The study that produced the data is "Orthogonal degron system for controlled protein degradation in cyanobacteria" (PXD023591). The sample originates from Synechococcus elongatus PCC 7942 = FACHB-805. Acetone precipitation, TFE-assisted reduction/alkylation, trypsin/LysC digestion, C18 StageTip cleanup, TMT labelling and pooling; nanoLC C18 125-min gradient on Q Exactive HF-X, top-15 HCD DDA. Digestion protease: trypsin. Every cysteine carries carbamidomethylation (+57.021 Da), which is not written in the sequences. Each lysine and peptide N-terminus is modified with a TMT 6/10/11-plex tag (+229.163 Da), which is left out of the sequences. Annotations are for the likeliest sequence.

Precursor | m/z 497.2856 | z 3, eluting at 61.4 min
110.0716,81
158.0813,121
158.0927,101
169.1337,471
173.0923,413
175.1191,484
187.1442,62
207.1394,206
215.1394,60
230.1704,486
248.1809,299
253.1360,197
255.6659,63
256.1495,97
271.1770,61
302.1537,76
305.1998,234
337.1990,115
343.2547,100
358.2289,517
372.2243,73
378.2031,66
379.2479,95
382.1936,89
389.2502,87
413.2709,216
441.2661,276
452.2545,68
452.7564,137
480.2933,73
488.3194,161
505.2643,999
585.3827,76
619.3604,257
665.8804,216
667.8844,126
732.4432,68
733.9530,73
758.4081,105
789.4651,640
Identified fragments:
505.2643	b3
789.4651	y7
358.2289	b2
230.1704	intact tag
175.1191	y1
441.2661	b3-CH4SO
619.3604	y5
488.3194	y4
758.4081	b6
158.0927	y1-NH3
389.2502	y3
302.1537	internal GLM
372.2243	y3-NH3
732.4432	y6
187.1442	internal TL-CO
271.1770	y2-NH3
215.1394	internal TL
Candidate: AGM[Oxidation]PVGLMVTLR
Probability: 99%
Chemical formula: C62[13C]4H117N16[15N]O17S2
Calculated monoisotopic mass: 1488.8359 Da
Precursor mass error: -0.6 ppm
Matched intensity: 55%
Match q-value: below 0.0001
Protein match: Large ribosomal subunit protein uL5 (rplE, Q31L19)
Order not shown by the fragments: A1-G2, P4-V5, T10-L11